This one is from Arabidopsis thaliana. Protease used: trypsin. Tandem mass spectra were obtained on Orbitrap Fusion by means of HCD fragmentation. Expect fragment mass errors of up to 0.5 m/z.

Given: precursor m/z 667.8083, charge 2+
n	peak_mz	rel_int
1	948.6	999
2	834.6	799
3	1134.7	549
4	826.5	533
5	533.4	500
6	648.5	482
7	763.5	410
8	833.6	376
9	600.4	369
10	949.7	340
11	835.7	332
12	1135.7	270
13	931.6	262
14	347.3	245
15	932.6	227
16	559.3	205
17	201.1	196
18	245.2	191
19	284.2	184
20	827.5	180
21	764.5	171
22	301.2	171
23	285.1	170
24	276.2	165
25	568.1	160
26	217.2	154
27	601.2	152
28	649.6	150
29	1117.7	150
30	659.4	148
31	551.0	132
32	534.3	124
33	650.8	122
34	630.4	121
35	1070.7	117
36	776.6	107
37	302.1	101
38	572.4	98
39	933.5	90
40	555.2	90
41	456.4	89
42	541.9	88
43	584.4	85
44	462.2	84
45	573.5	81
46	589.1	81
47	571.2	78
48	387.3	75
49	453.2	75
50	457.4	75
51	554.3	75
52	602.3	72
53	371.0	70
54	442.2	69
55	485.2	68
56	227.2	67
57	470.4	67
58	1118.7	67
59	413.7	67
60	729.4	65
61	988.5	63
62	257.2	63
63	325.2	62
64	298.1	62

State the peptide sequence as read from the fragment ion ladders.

Neutral mass 1333.602 Da (precursor m/z 667.8083, 2+).

y-ion ladder, read starting at the C-terminus, from H2O plus a proton (19.018):
y2 276.2: +257.2 = a gap (could be A + W, or E + K/Q, or R + T, in either order)
y3 347.3: +71.1 = A
y4 533.4: +186.1 = W
y5 648.5: +115.1 = D
y6 763.5: +115.0 = D
y7 834.6: +71.1 = A
y8 948.6: +114.0 = N
y9 1134.7: +186.1 = W
From the last y ion up to MH+: 199.9 = a gap (could be A + E, or C + P, or L/I + S, or T + V, in either order)

For the b series, read from the N-terminus and start from a proton (1.007):
b2 201.1: +200.1 = a gap (could be A + E, or C + P, or L/I + S, or T + V, in either order)
b3 387.3: +186.2 = W
b5 572.4: +185.1 = a gap (could be A + N, or G + K/Q, in either order)
b ion 988.5: +416.1 = a gap, not read here
Delta mass, final b ion to full peptide (MH+ minus water): 328.1 = a gap, not read here

So far the sequence reads [200.1 Da]WNADDWA[257.2 Da], with masses in place of the unread parts.

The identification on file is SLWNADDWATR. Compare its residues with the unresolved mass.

SL weighs 200.116, for the gap of 200.1.
TR weighs 257.149, for the gap of 257.2.
The peptide's calculated mass is 1333.605 Da.

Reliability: 0.98
Interpreted peaks: 276.2 -> y2, 347.3 -> y3, 533.4 -> y4, 648.5 -> y5, 763.5 -> y6, 834.6 -> y7, 948.6 -> y8, 1134.7 -> y9, 568.1 -> y9(2+), 201.1 -> b2, 387.3 -> b3, 572.4 -> b5, 988.5 -> b8, 630.4 -> y5-H2O, 931.6 -> y8-NH3, 1117.7 -> y9-NH3, 554.3 -> b5-H2O, 534.3 -> y4+i, 649.6 -> y5+i, 764.5 -> y6+i, 835.7 -> y7+i, 949.7 -> y8+i, 1118.7 -> y9-NH3+i, 1135.7 -> y9+i